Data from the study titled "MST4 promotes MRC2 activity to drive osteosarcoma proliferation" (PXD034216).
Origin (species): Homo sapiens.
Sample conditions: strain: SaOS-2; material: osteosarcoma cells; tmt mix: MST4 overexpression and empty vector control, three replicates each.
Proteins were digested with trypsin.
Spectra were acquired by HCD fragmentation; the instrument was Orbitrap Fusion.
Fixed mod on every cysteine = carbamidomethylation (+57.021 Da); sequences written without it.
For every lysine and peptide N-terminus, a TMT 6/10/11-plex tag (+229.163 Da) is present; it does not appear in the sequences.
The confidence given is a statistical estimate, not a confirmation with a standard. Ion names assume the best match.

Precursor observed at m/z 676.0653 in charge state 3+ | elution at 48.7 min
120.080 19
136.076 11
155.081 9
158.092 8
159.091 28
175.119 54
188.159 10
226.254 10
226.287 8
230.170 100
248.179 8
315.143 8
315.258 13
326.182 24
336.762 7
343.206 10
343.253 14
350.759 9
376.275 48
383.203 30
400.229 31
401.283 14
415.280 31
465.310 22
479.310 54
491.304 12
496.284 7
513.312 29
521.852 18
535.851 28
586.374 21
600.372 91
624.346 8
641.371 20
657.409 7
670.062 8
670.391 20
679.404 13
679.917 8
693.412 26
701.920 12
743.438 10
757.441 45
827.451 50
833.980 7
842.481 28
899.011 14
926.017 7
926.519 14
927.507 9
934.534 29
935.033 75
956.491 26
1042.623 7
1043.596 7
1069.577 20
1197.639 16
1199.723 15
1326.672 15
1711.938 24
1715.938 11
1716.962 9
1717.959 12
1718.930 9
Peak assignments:
175.12: y1
343.21: y3
400.23: y4
513.31: y5
641.37: y6
827.45: y7
956.49: y8
1069.58: y9
1197.64: y10
1326.67: y11
343.25: b1
350.76: b2²⁺
415.28: b3²⁺
479.31: b4²⁺
535.85: b5²⁺
600.37: b6²⁺
693.41: b7²⁺
757.44: b8²⁺
158.09: y1-NH3
326.18: y3-NH3
383.20: y4-NH3
496.28: y5-NH3
624.35: y6-NH3
833.98: b10-NH3²⁺
315.26: a1
670.06: prec-H2O³⁺
670.39: prec-NH3³⁺
155.08: int. GP
315.14: int. WQ
159.09: immonium W
230.17: tag ion
Best match: LKEQLEWQLGPAR (0.99)
Molecular formula: C87[13C]8H154N22[15N]2O24; Monoisotopic mass: 2025.1777 Da; Cleavages seen: 11 of 12; Protein: Microtubule cross-linking factor 1 (MTCL1, Q9Y4B5); Residues: 940-952; Order taken from the database: P11-A12